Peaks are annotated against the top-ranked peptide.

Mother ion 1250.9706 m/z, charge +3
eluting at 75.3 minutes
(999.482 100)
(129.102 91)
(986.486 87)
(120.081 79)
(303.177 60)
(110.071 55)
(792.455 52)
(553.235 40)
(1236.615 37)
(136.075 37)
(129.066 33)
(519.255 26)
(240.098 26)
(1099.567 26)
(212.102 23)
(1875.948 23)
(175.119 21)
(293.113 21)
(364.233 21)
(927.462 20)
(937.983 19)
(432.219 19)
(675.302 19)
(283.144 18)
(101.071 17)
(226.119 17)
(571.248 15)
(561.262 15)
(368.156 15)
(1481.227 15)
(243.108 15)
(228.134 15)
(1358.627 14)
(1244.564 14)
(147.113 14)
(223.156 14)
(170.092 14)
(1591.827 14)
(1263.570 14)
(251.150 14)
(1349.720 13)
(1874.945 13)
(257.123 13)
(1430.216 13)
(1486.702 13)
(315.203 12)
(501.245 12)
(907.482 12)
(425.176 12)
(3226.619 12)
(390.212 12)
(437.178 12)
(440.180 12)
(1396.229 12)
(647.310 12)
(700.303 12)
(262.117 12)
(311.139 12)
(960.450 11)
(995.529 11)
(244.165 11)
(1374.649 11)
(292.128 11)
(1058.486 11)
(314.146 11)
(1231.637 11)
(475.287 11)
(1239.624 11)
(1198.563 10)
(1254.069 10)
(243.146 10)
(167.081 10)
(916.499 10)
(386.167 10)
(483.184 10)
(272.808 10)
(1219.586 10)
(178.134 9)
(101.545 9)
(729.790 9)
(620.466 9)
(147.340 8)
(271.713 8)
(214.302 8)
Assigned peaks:
* 147.113 = y1 +K
* 475.287 = y4 +QSL
* 792.455 = y7 +GFI
* 907.482 = y8 +N[+0.9840]
* 1874.945 = y16
* 937.983 = y16++
* 262.117 = b2 +FN
* 390.212 = b3 +K
* 519.255 = b4 +E
* 647.310 = b5 +Q
* 960.450 = b8 +QNA
* 1875.948 = b15
* 129.102 = y1-H2O
* 1231.637 = y21-H2O++
* 501.245 = b4-H2O
* 314.146 = internal-QNA
* 364.233 = internal-ILH
* 368.156 = internal-EQQ-H2O
* 386.167 = internal-EQQ
* 440.180 = internal-FYE
* 101.071 = immonium Q
* 110.071 = immonium H
* 120.081 = immonium F
* 136.075 = immonium Y
Candidates:
1. FNKEQQNAFYEILHLPNLTEEQRN[+0.9840]GFIQSLK via the M+1 peak	probable, 85%
Formula: C169H257N45O52; Monoisotopic mass: 3748.8849 Da; Intensity explained: 35%; Cleavages seen: 10 of 30; Neutral mass: 3749.890 Da (M+1 peak)

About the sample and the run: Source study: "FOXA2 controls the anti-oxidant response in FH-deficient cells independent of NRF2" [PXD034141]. Sample: Mus musculus. The sample: strain: Fh1fl/fl cell line; material: cells; genotype: wild type (Fh1 floxed); treatment: normal IgG pull-down; time: 48 hours culture; extract: RIME immunoprecipitation, on-bead tryptic digest. The proteins were cleaved with trypsin. Mass spectrometer Q Exactive HF, fragmentation HCD.